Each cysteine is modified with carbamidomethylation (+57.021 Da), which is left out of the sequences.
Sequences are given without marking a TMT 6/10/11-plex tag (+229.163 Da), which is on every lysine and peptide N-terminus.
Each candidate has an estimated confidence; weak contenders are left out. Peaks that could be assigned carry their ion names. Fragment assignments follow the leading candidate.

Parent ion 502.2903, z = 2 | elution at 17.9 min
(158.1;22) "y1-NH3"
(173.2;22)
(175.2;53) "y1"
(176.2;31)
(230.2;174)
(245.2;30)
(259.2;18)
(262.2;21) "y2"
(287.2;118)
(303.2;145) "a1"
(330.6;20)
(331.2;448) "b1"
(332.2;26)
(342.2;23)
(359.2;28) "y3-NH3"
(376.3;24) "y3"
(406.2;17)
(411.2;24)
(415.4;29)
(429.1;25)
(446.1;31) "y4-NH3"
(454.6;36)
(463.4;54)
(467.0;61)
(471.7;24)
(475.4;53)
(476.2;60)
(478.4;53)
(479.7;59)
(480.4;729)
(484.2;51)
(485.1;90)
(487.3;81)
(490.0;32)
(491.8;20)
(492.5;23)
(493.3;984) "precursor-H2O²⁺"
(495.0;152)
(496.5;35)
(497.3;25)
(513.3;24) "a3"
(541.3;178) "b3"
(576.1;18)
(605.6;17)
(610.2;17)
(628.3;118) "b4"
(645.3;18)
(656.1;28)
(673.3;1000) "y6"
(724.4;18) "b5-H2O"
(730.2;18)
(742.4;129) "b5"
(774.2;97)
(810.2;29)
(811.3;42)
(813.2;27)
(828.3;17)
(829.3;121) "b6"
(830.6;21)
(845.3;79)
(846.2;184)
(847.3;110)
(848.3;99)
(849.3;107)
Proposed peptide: TPLSNSR
ID confidence: secure
Alternatives: -
PTMs: only the fixed ones
Molecular formula: C39[13C]4H75N12[15N]O14
Explained intensity: 52%
Cleavages seen: 5 of 6
Neutral mass: 1002.566 Da
Order not shown by the fragments: P2-L3

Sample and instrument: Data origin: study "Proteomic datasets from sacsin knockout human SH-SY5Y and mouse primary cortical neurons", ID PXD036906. Sample organism: Mus musculus. Digestion enzyme: trypsin. Fragmentation used: CID. MS2 resolution: low (0.5 m/z tolerance).